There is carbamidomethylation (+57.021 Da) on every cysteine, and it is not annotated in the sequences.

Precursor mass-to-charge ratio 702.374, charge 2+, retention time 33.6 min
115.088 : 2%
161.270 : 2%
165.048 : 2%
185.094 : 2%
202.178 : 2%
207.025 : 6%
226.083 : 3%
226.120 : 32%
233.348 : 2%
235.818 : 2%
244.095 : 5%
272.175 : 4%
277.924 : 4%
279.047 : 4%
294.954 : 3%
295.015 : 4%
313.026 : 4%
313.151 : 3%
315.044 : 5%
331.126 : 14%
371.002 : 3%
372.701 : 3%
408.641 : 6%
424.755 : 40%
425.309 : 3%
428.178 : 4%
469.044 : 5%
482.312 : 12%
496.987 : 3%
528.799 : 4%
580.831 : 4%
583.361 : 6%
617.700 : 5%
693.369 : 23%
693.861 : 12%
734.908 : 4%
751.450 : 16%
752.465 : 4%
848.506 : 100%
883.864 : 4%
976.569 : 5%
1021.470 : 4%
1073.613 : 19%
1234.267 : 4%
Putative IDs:
  QDSPQPPATPLPR (99%)
Formula: C61H98N18O20; Share of listed intensity explained: 77%; Precursor neutral mass: 1402.733 Da
Peak assignments:
ion	m/z
y2	272.18
y4	482.31
y5	583.36
y7	751.45
y8	848.51
y8^2	424.76
y9	976.57
y10	1073.61
y11^2	580.83
b2	244.10
b3	331.13
b4	428.18
y10-NH3^2	528.80
b2-H2O	226.08
p-H2O^2	693.37
p-NH3^2	693.86
internal-SP	185.09
internal-PQ	226.12
internal-SPQ	313.15

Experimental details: Species of origin: Homo sapiens. The digest was prepared with trypsin. Fragmentation used: HCD.